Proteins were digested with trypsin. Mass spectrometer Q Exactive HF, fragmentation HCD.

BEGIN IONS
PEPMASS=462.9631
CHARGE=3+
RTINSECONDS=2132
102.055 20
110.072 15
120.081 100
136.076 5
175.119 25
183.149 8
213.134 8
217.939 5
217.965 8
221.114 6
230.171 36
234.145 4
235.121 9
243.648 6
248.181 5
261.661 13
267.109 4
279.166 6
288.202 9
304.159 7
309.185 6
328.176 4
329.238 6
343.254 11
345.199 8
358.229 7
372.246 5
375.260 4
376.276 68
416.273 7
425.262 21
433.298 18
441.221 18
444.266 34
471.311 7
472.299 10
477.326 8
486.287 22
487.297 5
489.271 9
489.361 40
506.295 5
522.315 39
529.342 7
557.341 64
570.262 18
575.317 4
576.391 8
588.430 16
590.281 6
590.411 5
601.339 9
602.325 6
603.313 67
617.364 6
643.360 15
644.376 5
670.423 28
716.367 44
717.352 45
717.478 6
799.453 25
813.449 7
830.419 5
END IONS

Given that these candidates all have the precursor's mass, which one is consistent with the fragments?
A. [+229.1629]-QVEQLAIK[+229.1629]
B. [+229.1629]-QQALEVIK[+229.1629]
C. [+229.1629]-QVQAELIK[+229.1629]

Candidate B, [+229.1629]-QQALEVIK[+229.1629]. Count of matched b and y ions: 3 for A, 7 for B and 3 for C.

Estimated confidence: 99%
Assignments: y1 +K[+229.1629] 376.276, y2 +I 489.361, y3 +V 588.430, y4 +E 717.478, b1 +[+229.1629]-Q 358.229, b2 +Q 486.287, b5 +ALE 799.453, Imm-E 102.055, cleaved tag 230.171
Further peaks fit a co-eluting peptide: [+229.1629]-IEEDFPHIR, charge 3, m/z 462.25; its peaks: y1 175.119, y2 288.202, y3 425.262, b2 472.299, y4 522.315, b3 601.339, b4 716.367